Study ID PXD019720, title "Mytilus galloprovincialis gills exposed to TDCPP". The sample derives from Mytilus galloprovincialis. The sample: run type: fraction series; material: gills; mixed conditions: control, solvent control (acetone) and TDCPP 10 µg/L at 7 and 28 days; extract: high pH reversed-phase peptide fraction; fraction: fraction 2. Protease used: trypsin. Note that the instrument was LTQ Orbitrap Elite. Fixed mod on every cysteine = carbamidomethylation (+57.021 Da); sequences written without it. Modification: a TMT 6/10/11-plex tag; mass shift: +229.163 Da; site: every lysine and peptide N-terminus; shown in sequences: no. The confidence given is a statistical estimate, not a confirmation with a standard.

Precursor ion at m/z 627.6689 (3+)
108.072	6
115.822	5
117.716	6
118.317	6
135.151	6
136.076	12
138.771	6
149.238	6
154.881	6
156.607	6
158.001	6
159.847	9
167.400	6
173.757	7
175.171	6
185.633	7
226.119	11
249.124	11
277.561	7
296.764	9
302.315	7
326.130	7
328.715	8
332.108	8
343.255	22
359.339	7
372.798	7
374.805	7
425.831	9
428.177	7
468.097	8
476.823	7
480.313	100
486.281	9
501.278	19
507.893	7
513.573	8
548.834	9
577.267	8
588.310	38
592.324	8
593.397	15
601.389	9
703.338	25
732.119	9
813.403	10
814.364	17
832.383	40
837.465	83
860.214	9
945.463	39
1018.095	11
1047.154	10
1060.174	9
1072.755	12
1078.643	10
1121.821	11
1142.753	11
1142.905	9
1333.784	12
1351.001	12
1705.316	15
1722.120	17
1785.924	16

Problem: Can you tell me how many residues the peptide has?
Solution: 14 residues.

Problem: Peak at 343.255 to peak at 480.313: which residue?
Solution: A gap of 137.058 fits histidine (H), residue mass 137.059.

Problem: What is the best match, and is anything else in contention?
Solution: LHLEDVLEDSPQTR
Match confidence: 0.99

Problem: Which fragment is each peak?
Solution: 501.278 = y4; 588.310 = y5; 703.338 = y6; 832.383 = y7; 945.463 = y8; 343.255 = b1; 480.313 = b2; 593.397 = b3; 837.465 = b5; 814.364 = y7-H2O; 226.119 = int. PQ; 332.108 = int. EDS; 428.177 = int. DSPQ

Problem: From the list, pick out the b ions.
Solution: b1, b2, b3 and b5.

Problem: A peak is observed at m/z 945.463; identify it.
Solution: m/z 945.463 is y8: the last 8 residues (LEDSPQTR), charge 1+.

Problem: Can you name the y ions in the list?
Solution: y4, y5, y6, y7 and y8.

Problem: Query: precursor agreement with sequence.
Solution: That is an error of +0.3 ppm, since the calculated m/z is 627.6687.